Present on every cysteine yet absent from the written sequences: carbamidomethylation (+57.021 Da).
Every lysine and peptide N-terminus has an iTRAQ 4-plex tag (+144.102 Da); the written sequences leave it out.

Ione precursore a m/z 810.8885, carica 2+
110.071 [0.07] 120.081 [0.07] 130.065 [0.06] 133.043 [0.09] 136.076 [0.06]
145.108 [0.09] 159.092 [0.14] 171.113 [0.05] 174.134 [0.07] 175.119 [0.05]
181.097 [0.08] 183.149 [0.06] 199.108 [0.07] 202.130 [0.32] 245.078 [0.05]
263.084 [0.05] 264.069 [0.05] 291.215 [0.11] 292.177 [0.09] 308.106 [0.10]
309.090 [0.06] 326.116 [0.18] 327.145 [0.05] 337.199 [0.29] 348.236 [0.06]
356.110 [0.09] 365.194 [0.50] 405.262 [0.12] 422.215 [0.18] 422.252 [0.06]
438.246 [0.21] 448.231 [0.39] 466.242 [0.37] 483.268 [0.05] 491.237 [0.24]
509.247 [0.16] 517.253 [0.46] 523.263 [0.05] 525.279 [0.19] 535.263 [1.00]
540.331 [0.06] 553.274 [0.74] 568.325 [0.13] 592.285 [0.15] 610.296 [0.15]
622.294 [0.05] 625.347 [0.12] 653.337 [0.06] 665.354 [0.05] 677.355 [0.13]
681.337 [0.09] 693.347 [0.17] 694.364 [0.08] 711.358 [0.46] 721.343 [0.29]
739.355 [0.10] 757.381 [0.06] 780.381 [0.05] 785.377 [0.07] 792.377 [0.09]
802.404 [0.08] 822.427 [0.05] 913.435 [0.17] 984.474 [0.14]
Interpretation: FLYGCQAPTICF (90%)
Mods: only the fixed ones
Protein match: DNA damage-binding protein 1 (Ddb1, Q3U1J4)
Protein positions: 169-180
What each peak is:
ion	m/z
y2+	326.12
b6+	913.44
b7+	984.47
b3+	568.33
b4+	625.35
b2+	405.26
y2-H2O+	308.11
b1+	292.18
tag ion	145.11
C(cam) immonium	133.04
b5+	785.38
F immonium	120.08
Y immonium	136.08
a5+	757.38
a3+	540.33

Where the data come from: The sample is from Mus musculus. Sample conditions: material: sperm; itraq mix: Cmtm4 knockout and wild type. The proteins had been digested by trypsin. What were the spectra measured on? Q Exactive.